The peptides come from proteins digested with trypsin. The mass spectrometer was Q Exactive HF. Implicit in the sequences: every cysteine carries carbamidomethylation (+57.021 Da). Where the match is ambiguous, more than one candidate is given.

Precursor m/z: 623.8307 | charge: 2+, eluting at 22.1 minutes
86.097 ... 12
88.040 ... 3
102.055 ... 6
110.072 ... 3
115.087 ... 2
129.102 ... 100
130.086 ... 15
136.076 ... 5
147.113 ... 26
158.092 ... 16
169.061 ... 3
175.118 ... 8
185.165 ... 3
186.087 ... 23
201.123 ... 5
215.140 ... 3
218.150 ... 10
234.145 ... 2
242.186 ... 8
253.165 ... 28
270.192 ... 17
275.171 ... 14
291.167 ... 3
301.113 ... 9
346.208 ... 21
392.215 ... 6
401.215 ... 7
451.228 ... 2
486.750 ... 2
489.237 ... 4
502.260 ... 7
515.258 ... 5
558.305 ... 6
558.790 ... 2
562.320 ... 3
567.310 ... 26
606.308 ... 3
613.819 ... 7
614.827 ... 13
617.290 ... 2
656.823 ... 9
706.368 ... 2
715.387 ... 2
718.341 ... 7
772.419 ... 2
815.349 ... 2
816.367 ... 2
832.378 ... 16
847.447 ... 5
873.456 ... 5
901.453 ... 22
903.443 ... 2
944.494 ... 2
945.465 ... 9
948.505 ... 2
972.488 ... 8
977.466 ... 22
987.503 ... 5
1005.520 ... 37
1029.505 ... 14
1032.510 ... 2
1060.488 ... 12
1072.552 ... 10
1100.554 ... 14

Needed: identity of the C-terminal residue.
K, lysine.

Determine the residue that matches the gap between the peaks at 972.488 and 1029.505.
A residue mass of 57.021, that of glycine (G), matches the observed gap of 57.017.

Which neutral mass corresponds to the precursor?
1245.647 Da = 2 × (m/z − 1.00728).

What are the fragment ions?
L/I immonium at 86.097, E immonium at 102.055, y1-H2O at 129.102, y1-NH3 at 130.086, y1 at 147.113, y2-NH3 at 201.123, y2 at 218.150, b2-NH3 at 253.165, b2 at 270.192, y3 at 275.171, NGE internal at 301.113, y4 at 346.208, b8++ at 451.228, b9++ at 486.750, y10++ at 489.237, b10++ at 515.258, prec-H2O++ at 614.827, b6 at 715.387, a8 at 873.456, b8 at 901.453, a9 at 944.494, b9 at 972.488, y10 at 977.466, b10 at 1029.505, a11 at 1072.552, b11 at 1100.554

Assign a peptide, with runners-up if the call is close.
{"LRPFSNGEAGAK": "99%"}
Probably mixed in: IKGTGDIAVTGSK, charge 2, m/z 623.85; its peaks: y2 at 234.145, b2 at 242.186, y3 at 291.167, y4 at 392.215, y6 at 562.320, y9 at 847.447, y11 at 1005.520